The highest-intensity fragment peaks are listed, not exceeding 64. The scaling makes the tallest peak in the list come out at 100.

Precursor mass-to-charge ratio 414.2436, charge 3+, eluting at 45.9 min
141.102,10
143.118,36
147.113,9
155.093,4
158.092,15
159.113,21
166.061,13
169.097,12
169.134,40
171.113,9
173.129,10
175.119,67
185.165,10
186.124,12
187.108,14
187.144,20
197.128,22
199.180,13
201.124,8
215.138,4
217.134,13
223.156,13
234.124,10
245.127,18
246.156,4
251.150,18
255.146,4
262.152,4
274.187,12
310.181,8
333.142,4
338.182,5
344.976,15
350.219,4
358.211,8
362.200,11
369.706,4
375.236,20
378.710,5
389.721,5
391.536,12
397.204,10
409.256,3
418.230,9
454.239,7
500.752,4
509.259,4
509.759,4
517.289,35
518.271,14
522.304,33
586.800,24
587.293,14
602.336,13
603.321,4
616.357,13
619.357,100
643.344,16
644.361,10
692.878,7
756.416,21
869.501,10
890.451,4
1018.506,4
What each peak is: y1 +R at 175.119; y2 +S at 262.152; y3 +L at 375.236; y4 +F at 522.304; y5 +P at 619.357; y5²⁺ at 310.181; y6 +H at 756.416; y6²⁺ at 378.710; y7 +I at 869.501; b2 +GK at 186.124; y1-NH3 at 158.092; y2-NH3 at 245.127; y3-NH3 at 358.211; y5-NH3 at 602.336; y6-H2O²⁺ at 369.706; b2-NH3 at 169.097; b3-H2O at 255.146; VIH internal at 350.219
Proposed sequence: GKSVIHPFLSR, 0.99
PTMs: none
Molecular formula: C57H93N17O14
Theoretical neutral mass: 1239.7088 Da
Error: +0.1 ppm
Intensity explained: 39%
Backbone bonds with an ion: 8 of 10
Species: Equus caballus

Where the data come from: Species sampled: Equus caballus. Proteins were proteolysed with trypsin. Ions fragmented via HCD.